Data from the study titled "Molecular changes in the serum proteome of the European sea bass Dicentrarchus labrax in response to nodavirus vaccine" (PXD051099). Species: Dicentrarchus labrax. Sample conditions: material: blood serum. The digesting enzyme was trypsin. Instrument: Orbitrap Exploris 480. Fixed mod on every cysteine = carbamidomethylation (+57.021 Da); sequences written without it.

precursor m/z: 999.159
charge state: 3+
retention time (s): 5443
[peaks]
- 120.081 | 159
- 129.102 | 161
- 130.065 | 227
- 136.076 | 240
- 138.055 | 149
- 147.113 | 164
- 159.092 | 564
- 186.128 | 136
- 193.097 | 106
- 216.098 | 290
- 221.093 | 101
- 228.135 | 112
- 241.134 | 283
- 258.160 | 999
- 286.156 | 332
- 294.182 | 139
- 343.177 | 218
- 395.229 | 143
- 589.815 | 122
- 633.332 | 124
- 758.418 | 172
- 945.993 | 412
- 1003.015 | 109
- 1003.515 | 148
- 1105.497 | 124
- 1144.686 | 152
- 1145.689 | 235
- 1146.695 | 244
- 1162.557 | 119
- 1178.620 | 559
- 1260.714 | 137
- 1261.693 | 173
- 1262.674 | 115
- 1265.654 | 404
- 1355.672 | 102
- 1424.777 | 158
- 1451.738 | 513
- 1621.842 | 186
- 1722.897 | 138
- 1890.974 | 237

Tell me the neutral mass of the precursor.
M = (m/z − 1.00728) × 3 = 2994.455 Da.

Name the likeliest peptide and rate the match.
1. WVGYEENLNPATGIWSPSHVSYLTFK, 99%

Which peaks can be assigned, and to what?
147.113 is y1 +K, 294.182 is y2 +F, 395.229 is y3 +T, 758.418 is y6 +SYL, 1178.620 is y10, 589.815 is y10²⁺, 1265.654 is y11 +S, 633.332 is y11²⁺, 1451.738 is y12 +W, 1621.842 is y14 +GI, 1722.897 is y15 +T, 1890.974 is y17 +PA, 945.993 is y17²⁺, 1003.015 is y18²⁺ +N, 1355.672 is y24²⁺, 286.156 is b2 +WV, 343.177 is b3 +G, 1105.497 is b9, 129.102 is y1-H2O, 258.160 is a2, 193.097 is int. GY-CO, 221.093 is int. GY, 228.135 is int. NL, 120.081 is imm. F, 136.076 is imm. Y, 159.092 is imm. W, 1003.515 is y18²⁺ isotope

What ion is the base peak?
For m/z 258.160, the assignment is a2: the first 2 residues (WV), charge 1+, minus CO.

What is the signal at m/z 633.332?
m/z 633.332 is due to y11²⁺, that is, the last 11 residues (SPSHVSYLTFK), charge 2+.

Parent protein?
Anion exchange protein (A0A8C4NLS8), residues 91 to 116; the same sequence is also encoded elsewhere (other genes: 8).